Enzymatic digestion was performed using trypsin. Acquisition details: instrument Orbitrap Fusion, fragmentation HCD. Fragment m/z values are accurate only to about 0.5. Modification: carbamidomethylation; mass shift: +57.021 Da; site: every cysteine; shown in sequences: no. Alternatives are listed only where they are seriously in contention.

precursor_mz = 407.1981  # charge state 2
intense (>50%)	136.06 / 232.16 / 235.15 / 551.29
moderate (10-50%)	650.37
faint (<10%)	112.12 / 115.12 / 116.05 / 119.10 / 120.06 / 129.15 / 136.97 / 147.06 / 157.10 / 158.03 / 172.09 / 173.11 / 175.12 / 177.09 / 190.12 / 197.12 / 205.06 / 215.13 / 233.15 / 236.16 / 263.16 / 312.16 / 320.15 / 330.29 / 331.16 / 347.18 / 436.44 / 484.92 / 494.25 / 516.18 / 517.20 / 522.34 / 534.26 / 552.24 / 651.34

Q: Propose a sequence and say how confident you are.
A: YVGFDGR (99%)

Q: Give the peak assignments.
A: 120.06 is Imm-F, 158.03 is y1-NH3, 175.12 is y1, 215.13 is y2-NH3, 232.16 is y2, 235.15 is a2, 263.16 is b2, 320.15 is b3, 347.18 is y3, 494.25 is y4, 534.26 is y5-NH3, 551.29 is y5, 552.24 is y5+i, 650.37 is y6, 651.34 is y6+i

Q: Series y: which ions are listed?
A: y1, y2, y3, y4, y5 and y6.

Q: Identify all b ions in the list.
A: b2 and b3.

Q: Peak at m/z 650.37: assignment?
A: Peak m/z 650.37 -> y6: the last 6 residues (VGFDGR), charge 1+.

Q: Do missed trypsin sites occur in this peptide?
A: None present.